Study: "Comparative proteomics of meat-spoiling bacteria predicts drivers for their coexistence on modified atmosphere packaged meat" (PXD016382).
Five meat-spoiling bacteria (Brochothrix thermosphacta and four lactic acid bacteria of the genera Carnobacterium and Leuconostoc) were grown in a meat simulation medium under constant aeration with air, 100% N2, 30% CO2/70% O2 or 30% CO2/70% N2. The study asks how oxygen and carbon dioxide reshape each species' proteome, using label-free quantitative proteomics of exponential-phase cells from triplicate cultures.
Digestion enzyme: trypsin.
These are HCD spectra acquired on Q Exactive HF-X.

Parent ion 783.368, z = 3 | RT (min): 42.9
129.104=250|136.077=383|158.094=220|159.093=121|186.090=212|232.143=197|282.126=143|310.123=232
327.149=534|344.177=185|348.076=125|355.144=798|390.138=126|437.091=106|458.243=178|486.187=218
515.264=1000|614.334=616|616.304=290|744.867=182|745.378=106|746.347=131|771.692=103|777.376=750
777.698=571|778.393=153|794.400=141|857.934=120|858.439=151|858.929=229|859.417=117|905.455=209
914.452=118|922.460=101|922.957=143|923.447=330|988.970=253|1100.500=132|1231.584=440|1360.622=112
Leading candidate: (cam)-QWMEEVKEPNDQYVGPEGR
Match confidence: 55%
Precursor neutral mass: 2347.082 Da
Identified fragments: [(232.143, "y2+"), (458.243, "y4+"), (515.264, "y5+"), (614.334, "y6+"), (905.455, "y8+"), (1231.584, "y11+"), (616.304, "y11++"), (1360.622, "y12+"), (744.867, "y13++"), (794.400, "y14++"), (858.929, "y15++"), (923.447, "y16++"), (988.970, "y17++"), (186.090, "b1+"), (355.144, "b2-NH3+"), (486.187, "b3-NH3+"), (158.094, "a1+"), (344.177, "a2+"), (777.698, "precursor-NH3+++"), (390.138, "int. MEE"), (136.077, "imm. Y"), (159.093, "imm. W")]